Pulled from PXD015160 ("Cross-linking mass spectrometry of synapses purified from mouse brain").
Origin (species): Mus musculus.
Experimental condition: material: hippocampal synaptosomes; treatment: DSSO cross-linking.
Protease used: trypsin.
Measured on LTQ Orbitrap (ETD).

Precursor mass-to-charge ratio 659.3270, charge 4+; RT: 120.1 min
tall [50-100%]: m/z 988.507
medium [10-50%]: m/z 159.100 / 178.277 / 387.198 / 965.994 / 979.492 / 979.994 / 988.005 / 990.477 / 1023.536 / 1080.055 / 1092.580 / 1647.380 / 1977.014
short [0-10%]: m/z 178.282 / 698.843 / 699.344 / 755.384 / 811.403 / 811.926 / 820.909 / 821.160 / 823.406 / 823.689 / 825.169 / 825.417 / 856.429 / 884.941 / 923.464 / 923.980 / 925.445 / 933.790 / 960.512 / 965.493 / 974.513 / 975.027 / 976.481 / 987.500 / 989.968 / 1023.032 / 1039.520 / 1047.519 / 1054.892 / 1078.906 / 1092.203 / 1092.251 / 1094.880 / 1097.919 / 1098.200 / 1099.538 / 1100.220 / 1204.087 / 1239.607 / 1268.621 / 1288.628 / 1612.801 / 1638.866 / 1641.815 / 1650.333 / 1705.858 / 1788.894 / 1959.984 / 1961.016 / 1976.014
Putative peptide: HIFC(cam)VHGGEITQLLVPPENC(cam)SAR
Reliability: probable
Competing matches: -
PTMs: carbamidomethylation on C4 and carbamidomethylation on C20
Monoisotopic mass: 2633.2843 Da
Error: -2.0 ppm
Explained intensity: 13%
Bonds covered: 9 of 22
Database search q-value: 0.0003
Taxon: Mus musculus
Precursor neutral mass: 2633.279 Da
Order taken from the database: H1-H6, E9-T11, V15-E18, C20-A22
Peak labels:
159.100,z1
698.843,c12(2+)
699.344,c12(2+) 13C
755.384,c13(2+)
811.403,c6
811.926,c14(2+)
925.445,c8
1023.032,c18(2+)
1023.536,c18(2+) 13C
1080.055,c19(2+)
1268.621,c11